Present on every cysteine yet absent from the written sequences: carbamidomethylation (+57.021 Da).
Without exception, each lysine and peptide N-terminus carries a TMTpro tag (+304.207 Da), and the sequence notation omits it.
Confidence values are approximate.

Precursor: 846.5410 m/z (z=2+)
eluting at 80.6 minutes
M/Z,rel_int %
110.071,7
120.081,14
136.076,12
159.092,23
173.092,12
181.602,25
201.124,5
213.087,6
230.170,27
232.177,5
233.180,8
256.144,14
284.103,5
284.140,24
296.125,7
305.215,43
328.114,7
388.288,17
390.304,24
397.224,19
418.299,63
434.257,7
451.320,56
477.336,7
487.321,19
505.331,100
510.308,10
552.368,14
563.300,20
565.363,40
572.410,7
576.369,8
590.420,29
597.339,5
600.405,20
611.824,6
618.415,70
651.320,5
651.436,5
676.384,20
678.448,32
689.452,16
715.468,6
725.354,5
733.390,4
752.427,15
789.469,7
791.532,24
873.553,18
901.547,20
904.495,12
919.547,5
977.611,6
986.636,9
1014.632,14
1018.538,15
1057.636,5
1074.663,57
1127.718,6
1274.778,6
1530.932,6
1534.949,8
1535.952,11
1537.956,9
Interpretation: LSLPWLLNK (prob. 99%)
Modified residues: only the fixed ones; Molecular formula: C69[13C]14H136N14[15N]4O18; Calculated mass: 1691.0631 Da; Mass error: +2.6 ppm; Cleavages seen: 8 of 8; Observed mass: 1691.067 Da
Peaks accounted for:
| m/z | ion |
|---|---|
| 451.320 | y1 |
| 565.363 | y2 |
| 678.448 | y3 |
| 791.532 | y4 |
| 977.611 | y5 |
| 1074.663 | y6 |
| 1274.778 | y8 |
| 418.299 | b1 |
| 505.331 | b2 |
| 618.415 | b3 |
| 715.468 | b4 |
| 901.547 | b5 |
| 1014.632 | b6 |
| 1127.718 | b7 |
| 1057.636 | y6-NH3 |
| 487.321 | b2-H2O |
| 600.405 | b3-H2O |
| 390.304 | a1 |
| 477.336 | a2 |
| 590.420 | a3 |
| 873.553 | a5 |
| 986.636 | a6 |
| 201.124 | int(SL) |
| 256.144 | int(PW-CO) |
| 284.140 | int(PW) |
| 397.224 | int(LPW) |
| 510.308 | int(LPWL) |
| 159.092 | W immonium |
| 305.215 | cleaved tag |

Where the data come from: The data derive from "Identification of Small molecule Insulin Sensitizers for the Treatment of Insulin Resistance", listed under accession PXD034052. The sample was sourced from Mus musculus. Recorded for this sample: multiplex: pooled TMTpro-16plex channels of mixed experimental conditions. The protein sample was treated with trypsin for digestion. The instrument in this experiment was Orbitrap Eclipse; ions were fragmented by HCD.